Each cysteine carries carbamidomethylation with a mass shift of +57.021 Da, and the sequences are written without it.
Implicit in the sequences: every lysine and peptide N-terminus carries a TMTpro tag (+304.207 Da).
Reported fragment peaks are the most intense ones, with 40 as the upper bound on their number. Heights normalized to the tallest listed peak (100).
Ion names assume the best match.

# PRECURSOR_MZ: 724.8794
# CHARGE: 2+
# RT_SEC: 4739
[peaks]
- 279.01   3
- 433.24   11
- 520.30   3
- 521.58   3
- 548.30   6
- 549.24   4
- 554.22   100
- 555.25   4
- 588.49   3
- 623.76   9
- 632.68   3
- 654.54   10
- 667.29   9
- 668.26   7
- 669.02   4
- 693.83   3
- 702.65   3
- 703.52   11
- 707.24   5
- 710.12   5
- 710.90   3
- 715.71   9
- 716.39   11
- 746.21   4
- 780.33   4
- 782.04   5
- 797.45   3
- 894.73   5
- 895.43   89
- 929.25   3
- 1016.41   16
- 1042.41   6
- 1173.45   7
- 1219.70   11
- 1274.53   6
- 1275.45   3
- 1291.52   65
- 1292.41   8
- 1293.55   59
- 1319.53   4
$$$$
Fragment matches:
b1: 433.24
b2: 520.30
y4: 554.22
y4 13C: 555.25
b3: 667.29
p-H2O²⁺: 715.71
b4: 780.33
b5: 895.43
y7: 929.25
y8: 1016.41
b6: 1042.41
b7: 1173.45
b8: 1274.53
b8 13C: 1275.45
What it could be:
  QSFIDFMTR, probability 99%
Modified residues: only the fixed ones | Molecular formula: C59[13C]7H102N14[15N]2O18S | Calculated monoisotopic mass: 1447.7454 Da | Mass error: -0.8 ppm | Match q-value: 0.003 | Protein: Alpha-actinin-2 (ACTN2, P35609) | Residues: 812-820 | Neutral mass: 1447.744 Da | Termini: one end was not made by the enzyme | Stretches of unproven order: none

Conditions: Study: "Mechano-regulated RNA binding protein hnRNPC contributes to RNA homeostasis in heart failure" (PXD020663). Sampled organism(s): Homo sapiens. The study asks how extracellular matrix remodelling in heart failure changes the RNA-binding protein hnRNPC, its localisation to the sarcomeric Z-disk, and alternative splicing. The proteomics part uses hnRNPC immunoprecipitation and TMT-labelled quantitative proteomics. The protein sample was treated with trypsin for digestion. Data were collected with CID fragmentation on Orbitrap Fusion Lumos. The fragment scans are low resolution (about ±0.5 m/z).